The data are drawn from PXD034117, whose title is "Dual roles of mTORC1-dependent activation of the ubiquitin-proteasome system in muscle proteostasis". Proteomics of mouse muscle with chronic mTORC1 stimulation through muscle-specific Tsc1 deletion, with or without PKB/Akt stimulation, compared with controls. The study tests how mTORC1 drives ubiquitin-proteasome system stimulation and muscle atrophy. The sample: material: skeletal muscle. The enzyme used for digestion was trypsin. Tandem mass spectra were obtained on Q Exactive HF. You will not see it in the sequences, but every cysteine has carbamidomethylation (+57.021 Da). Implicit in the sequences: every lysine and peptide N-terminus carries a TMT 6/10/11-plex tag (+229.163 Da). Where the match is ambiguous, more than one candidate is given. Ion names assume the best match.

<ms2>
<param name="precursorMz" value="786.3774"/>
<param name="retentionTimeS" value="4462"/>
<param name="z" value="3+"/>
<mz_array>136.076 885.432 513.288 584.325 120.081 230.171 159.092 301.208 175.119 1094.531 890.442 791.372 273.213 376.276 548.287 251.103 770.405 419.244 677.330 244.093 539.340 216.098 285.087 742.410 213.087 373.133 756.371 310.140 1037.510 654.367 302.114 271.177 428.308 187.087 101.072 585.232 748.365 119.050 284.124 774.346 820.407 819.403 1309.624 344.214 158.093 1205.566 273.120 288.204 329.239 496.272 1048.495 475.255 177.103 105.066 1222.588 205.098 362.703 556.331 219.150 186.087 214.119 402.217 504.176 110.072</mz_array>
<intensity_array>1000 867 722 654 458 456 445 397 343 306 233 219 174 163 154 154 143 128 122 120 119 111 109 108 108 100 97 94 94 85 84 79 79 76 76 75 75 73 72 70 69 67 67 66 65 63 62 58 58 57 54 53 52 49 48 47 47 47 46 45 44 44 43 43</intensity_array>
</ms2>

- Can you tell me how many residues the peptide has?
  It contains 18 residues.

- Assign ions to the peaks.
  y1 +R 175.119
y2 +I 288.204
y3 +M 419.244
y4 +E 548.287
y5 +E 677.330
y6 +N 791.372
y7 +V 890.442
y8 +F 1037.510
y9 +G 1094.531
y10 +Q 1222.588
y11 +S 1309.624
b1 +A 301.208
b3 +PD 513.288
b4 +A 584.325
b5 +W 770.405
b6 +D 885.432
b7 +Y 1048.495
y1-NH3 158.093
y2-NH3 271.177
y3-NH3 402.217
y6-NH3 774.346
y10-NH3 1205.566
a1 273.213
a4 556.331
a5 742.410
internal-GF-CO 177.103
internal-QG 186.087
internal-GF 205.098
internal-PD 213.087
internal-VN 214.119
internal-SQ 216.098
internal-NE 244.093
internal-YS 251.103
internal-SQG 273.120
internal-PDA 284.124
internal-WD 302.114
internal-NEE 373.133
internal-NEEM 504.176
internal-PDAWD 585.232
Q immonium 101.072
F immonium 120.081
Y immonium 136.076
W immonium 159.092
whole tag 230.171

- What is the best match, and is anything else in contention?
  APDAWDYSQGFVNEEMIR - high

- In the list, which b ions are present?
  b1, b3, b4, b5, b6 and b7.

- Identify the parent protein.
  NADH-cytochrome b5 reductase 3 (Cyb5r3, Q9DCN2), residues 242 to 259.

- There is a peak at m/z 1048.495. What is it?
  The peak at m/z 1048.495 belongs to b7, i.e. the first 7 residues (APDAWDY), charge 1+.

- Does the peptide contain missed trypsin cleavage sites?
  None were missed.